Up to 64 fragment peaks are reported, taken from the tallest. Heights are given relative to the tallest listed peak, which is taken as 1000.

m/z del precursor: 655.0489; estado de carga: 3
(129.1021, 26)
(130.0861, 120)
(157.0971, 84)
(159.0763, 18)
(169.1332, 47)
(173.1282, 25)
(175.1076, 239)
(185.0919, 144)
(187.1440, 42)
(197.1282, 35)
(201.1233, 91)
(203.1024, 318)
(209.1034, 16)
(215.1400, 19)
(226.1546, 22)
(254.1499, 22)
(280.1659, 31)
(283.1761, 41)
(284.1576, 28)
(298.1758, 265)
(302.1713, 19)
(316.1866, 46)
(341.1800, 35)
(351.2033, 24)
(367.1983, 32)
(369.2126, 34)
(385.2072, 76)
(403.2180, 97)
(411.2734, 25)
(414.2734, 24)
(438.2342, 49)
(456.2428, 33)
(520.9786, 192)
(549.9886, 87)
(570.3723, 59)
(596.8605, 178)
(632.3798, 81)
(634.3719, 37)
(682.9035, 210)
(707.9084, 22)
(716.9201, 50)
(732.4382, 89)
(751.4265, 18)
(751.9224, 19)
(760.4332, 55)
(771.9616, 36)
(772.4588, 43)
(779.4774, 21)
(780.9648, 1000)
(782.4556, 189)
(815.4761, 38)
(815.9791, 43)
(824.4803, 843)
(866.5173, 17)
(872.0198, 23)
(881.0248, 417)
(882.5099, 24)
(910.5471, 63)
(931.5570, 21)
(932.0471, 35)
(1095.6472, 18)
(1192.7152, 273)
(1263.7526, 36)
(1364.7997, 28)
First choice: TTISPVTAPGKKPDRPAVK
Confidence in the match: high, 99%
Other contenders: nothing close
Bonds covered: 11 of 18
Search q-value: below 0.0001
Taxon: Akkermansia muciniphila
Measured neutral mass: 1962.125 Da
Residues the ladder does not order: P9-K11, P13-D14, P16-K19
Peak labels: 414.2734: y4, 570.3723: y5, 782.4556: y7, 910.5471: y8, 1192.7152: y11, 596.8605: y11 2+, 1263.7526: y12, 632.3798: y12 2+, 1364.7997: y13, 682.9035: y13 2+, 732.4382: y14 2+, 780.9648: y15 2+, 824.4803: y16 2+, 549.9886: y16 3+, 881.0248: y17 2+, 203.1024: b2, 316.1866: b3, 403.2180: b4, 129.1021: y1-H2O, 130.0861: y1-NH3, 771.9616: y15-H2O 2+, 815.4761: y16-H2O 2+, 872.0198: y17-H2O 2+, 185.0919: b2-H2O, 298.1758: b3-H2O, 385.2072: b4-H2O, 175.1076: a2, 169.1332: internal PV-CO, 173.1282: internal IS-CO, 187.1440: internal TI-CO, 197.1282: internal PV, 201.1233: internal IS, 215.1400: internal TI, 226.1546: internal KP, 283.1761: internal PGK, 302.1713: internal TIS, 341.1800: internal KPD, 369.2126: internal PVTA, 411.2734: internal PGKK, 772.4588: y15-H2O 2+ isotope, 815.9791: y16-H2O 2+ isotope

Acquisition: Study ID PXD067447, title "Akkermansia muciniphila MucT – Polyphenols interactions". The sample was prepared from Akkermansia muciniphila ATCC BAA-835. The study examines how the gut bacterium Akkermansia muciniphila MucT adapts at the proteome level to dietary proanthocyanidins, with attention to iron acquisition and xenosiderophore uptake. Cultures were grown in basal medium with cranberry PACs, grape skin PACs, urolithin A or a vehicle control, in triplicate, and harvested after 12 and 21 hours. Sample conditions: strain: MucT (ATCC BAA-835); material: cells; medium: basal medium; treatment: vehicle control; time: 21 h. Proteins were digested with trypsin. The peptide ions were fragmented by HCD; the mass spectrometer was Orbitrap Exploris 480.